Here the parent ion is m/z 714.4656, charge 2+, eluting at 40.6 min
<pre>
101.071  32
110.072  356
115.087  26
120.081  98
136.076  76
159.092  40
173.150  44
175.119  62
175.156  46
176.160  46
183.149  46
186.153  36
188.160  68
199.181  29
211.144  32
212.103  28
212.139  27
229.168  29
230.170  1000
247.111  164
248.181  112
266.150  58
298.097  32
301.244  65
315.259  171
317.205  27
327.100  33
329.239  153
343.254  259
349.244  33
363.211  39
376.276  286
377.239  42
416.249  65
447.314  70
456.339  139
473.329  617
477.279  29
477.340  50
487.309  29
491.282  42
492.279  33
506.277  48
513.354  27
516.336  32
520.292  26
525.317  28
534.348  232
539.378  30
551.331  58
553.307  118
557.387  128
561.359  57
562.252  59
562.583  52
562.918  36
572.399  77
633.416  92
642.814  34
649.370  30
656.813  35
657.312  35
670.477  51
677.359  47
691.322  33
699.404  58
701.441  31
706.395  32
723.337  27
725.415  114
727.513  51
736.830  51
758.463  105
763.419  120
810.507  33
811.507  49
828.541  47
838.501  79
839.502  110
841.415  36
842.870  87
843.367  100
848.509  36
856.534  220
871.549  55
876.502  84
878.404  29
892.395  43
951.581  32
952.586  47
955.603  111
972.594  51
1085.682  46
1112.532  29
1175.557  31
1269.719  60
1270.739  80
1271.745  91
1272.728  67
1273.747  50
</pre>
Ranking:
1. (tmt)-ILTLGEVPK(tmt) (prob. 0.99)
Molecular formula: C61[13C]8H120N12[15N]2O17; Intensity explained: 41%; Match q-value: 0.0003; Protein match: Exportin-7 (XPO7, Q9UIA9); Taxon: Homo sapiens; Precursor neutral mass: 1426.917 Da
Marked peaks:
- tag ion, 230.170
- a1, 315.259
- b1, 343.254
- y1, 376.276
- b2, 456.339
- y2, 473.329
- b3-H2O, 539.378
- b3, 557.387
- y3, 572.399
- b4, 670.477
- y4, 701.441
- y5, 758.463
- a6, 828.541
- b6, 856.534
- y6, 871.549
- b7, 955.603
- y7, 972.594
- y8, 1085.682

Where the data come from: Sample: Homo sapiens. Sample conditions: run type: fraction series; material: synovial tissue; mixed groups: rheumatoid arthritis pools and osteoarthritis pools; extract: high pH reversed-phase peptide fraction. Proteolytic enzyme: trypsin. Which instrument and fragmentation? Q Exactive and HCD.